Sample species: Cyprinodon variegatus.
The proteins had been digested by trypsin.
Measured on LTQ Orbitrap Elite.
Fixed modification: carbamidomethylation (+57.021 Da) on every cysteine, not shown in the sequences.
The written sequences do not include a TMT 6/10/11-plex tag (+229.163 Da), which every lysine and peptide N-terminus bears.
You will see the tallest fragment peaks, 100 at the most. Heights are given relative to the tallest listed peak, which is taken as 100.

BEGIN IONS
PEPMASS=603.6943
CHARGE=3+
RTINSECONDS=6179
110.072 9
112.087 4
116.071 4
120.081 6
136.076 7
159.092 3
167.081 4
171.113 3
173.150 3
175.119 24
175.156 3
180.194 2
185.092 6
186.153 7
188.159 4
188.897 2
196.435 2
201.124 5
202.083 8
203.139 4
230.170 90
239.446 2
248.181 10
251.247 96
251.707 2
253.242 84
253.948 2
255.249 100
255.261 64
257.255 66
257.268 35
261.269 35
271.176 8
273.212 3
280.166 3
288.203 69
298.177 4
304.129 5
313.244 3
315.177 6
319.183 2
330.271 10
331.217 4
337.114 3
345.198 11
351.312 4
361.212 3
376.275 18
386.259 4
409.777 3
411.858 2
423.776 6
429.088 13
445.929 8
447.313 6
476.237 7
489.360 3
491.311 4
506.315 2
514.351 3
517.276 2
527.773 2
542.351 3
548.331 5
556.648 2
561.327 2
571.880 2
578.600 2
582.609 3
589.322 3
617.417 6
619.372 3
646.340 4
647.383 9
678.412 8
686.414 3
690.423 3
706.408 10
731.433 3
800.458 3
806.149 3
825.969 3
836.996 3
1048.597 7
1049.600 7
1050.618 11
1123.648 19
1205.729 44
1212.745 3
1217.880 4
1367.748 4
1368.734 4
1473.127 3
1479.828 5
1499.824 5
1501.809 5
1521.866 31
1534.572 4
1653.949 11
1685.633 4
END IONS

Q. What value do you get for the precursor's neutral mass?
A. 1808.061 Da. Working: subtract the proton mass 1.00728 from the m/z, then multiply by 3.

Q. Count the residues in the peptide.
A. Length: 12 residues.

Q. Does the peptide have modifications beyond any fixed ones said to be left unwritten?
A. Nope.

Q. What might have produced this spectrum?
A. TASKYNLGLDLR [98%]

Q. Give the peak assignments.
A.
immonium R-NH3	112.087
immonium Y	136.076
y1	175.119
whole tag	230.170
y2-NH3	271.176
y2	288.203
b1	331.217
b4(2+)	423.776
b8(2+)	647.383
y6	686.414
y7	800.458
b6	1123.648
b10	1521.866

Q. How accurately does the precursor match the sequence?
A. From the calculated m/z, 603.6927, an error of +2.7 ppm follows.

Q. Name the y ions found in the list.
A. y1, y2, y6 and y7.

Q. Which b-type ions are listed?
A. b1, b4, b6, b8 and b10.